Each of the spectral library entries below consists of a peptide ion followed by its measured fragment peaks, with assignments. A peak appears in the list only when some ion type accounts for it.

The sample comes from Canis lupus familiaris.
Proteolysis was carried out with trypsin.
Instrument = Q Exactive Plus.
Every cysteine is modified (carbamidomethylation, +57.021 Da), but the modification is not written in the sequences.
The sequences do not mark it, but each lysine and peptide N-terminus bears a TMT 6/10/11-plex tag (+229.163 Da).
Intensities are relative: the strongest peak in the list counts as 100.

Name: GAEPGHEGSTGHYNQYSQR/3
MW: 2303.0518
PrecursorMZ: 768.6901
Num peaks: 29
110.0715 100 immonium H
112.0872 6 immonium R-NH3
136.0758 15 immonium Y
167.0926 5 internal GH-CO
175.1189 18 y1
195.0872 6 internal GH
230.1702 27 cleaved tag
287.1926 7 b1
358.2278 8 b2
389.7048 14 b6++
454.2280 15 b7++
459.2744 10 a3
482.7379 13 b8++
487.2671 28 b3
517.2478 8 b9-H2O++
548.2534 7 y8++
553.2750 5 y4
641.3448 40 b5
673.8129 11 b12++
681.3439 4 y5
762.6926 8 precursor-H2O+++
778.3963 10 b6
795.3683 13 y6
907.4377 5 b7
909.4106 4 y16++
941.4041 7 y7-NH3
958.4411 19 y7
1152.5146 13 y9
1397.6007 14 y12
Probability: 0.99

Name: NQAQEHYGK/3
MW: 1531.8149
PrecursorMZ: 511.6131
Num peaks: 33
101.0713 6 immonium Q
102.0554 7 immonium E
110.0717 100 immonium H
136.0758 14 immonium Y
230.1704 16 cleaved tag
239.1141 2 internal EH-CO
249.0975 3 internal EH-H2O
258.1089 1 internal QE
267.1095 4 internal EH
273.1355 3 internal HY-CO
301.1295 2 internal HY
316.2196 1 a1
344.2152 4 b1
367.2140 7 y4++
376.2758 5 y1
433.2974 31 y2
444.2768 2 a2
455.2412 6 b2-NH3
460.7252 2 b6-NH3++
469.2383 8 b6++
472.2726 14 b2
505.6076 1 precursor-H2O+++
505.9401 2 precursor-NH3+++
515.3154 2 a3
543.3086 12 b3
550.7684 2 b7++
596.3610 32 y3
643.3696 3 a4
671.3681 15 b4
733.4142 5 y4
772.4191 5 a5
783.3766 3 b5-NH3
800.4111 19 b5
Probability: 0.99

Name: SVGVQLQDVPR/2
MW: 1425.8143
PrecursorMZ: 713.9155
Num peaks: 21
101.0714 13 immonium Q
112.0875 4 immonium R-NH3
158.0925 6 y1-NH3
175.1191 24 y1
230.1704 100 cleaved tag
255.1453 17 y2-NH3
272.1718 17 y2
289.2073 5 a1
317.2026 14 b1
371.2404 37 y3
388.2768 4 a2
416.2714 7 b2
473.2912 10 b3
486.2672 3 y4
544.3660 4 a4
572.3609 11 b4
700.4187 14 b5
705.4070 4 precursor-NH3++
813.5085 5 b6
1011.5627 7 y9
1056.5908 20 b8
Probability: 0.99